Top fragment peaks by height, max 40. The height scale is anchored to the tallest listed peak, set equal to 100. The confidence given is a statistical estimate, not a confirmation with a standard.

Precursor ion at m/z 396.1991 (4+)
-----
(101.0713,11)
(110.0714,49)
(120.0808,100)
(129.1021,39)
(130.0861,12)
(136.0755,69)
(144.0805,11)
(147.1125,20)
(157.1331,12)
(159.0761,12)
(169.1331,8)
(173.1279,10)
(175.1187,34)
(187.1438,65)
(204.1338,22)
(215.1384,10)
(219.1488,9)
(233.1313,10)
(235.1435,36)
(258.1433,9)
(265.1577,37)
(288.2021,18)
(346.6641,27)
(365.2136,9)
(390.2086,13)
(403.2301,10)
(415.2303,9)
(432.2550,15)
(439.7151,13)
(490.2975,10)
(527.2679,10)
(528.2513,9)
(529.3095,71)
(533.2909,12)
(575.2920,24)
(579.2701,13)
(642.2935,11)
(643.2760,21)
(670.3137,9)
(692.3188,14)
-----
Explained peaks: 175.1187 is y1 +R, 390.2086 is y3 +QS, 527.2679 is y4 +H, 642.2935 is y5 +D, 439.7151 is y7++ +HV, 258.1433 is b2 +KE, 101.0713 is imm(Q), 110.0714 is imm(H), 120.0808 is imm(F)
Top candidate: KEALDFHVDHQSR
Reliability: 0.99
Modified residues: none | Intensity explained: 28% | Bond coverage: 6 of 12 | Protein: Nucleoside diphosphate kinase homolog 7 (NME7, Q9Y5B8) | Position in protein: 131-143 | Protein's organism: Homo sapiens | Precursor neutral mass: 1580.767 Da | Stretches of unproven order: K1-E2, A3-F6, H7-V8, Q11-S12

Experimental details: The sample was prepared from Homo sapiens. Conditions of this sample: material: ejaculated spermatozoa. Cleavage enzyme: trypsin. Which fragmentation method? HCD.